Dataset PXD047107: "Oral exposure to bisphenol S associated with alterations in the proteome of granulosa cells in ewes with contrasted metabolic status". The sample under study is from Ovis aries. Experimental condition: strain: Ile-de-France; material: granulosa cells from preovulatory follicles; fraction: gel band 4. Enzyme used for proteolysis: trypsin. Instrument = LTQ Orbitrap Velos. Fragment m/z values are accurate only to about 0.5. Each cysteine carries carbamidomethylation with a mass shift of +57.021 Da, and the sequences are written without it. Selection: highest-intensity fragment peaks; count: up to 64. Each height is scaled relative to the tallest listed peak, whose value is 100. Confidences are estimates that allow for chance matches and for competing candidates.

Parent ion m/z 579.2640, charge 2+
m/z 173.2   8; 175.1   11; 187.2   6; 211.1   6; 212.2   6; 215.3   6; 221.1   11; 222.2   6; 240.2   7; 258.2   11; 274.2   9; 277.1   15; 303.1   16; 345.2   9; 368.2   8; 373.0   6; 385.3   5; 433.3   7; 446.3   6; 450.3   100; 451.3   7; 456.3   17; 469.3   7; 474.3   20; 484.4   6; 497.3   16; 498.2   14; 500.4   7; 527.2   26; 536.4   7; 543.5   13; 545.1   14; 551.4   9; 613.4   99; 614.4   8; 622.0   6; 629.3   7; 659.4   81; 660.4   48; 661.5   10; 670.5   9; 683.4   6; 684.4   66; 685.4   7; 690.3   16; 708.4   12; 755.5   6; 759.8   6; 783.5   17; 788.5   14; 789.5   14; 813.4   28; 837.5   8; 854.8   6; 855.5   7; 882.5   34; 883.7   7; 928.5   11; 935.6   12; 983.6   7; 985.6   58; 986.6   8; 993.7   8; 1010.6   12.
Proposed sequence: ATGDEAYFQR
Reliability: confident
Modified residues: none; Formula: C50H72N14O18; Calculated mass: 1156.5149 Da; Explained intensity: 53%; Bonds covered: 8 of 9; Observed mass: 1156.513 Da; Residues whose order the peaks leave open: A1-T2
Fragment ions: 173.2 b2, 175.1 y1, 212.2 b3-H2O, 303.1 y2, 345.2 b4, 433.3 y3-NH3, 446.3 a5, 450.3 y3, 451.3 y3+i, 456.3 b5-H2O, 474.3 b5, 527.2 b6-H2O, 613.4 y4, 614.4 y4+i, 684.4 y5, 685.4 y5+i, 690.3 b7-H2O, 708.4 b7, 813.4 y6, 837.5 b8-H2O, 855.5 b8, 928.5 y7, 985.6 y8, 986.6 y8+i